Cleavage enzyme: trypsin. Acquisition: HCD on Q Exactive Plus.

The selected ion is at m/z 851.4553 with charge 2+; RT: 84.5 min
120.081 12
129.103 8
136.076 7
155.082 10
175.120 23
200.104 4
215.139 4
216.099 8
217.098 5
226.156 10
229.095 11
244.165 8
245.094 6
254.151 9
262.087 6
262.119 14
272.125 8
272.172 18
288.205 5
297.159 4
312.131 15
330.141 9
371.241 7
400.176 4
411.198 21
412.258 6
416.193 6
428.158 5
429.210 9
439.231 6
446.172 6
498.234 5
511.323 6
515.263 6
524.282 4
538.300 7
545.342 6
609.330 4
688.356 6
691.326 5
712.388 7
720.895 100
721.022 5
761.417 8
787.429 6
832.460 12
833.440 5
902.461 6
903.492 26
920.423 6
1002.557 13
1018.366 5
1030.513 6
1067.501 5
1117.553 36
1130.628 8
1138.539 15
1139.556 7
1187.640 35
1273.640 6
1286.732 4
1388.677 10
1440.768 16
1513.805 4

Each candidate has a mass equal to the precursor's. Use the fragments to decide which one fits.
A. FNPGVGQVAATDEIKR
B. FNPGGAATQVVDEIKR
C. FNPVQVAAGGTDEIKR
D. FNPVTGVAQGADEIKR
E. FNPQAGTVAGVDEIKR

The peptide is FNPGVGQVAATDEIKR (A). Matched ions (b and y): 13 for A, 6 for B, 6 for C, 5 for D and 5 for E.

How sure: 99%
Fragment ions: y14²⁺ (720.895); y11 (1187.640); y8 (903.492); y1 (175.120); y14 (1440.768); b2 (262.119); y9 (1002.557); y7 (832.460); imm F (120.081); PG internal (155.082); PGV internal (254.151); y6 (761.417); y10 (1130.628); y14-NH3²⁺ (712.388); PGVGQV internal (538.300); b12-H2O (1139.556); y4 (545.342); PGVGQ internal (439.231); b5 (515.263); b4 (416.193); b2-NH3 (245.094); b5-NH3 (498.234)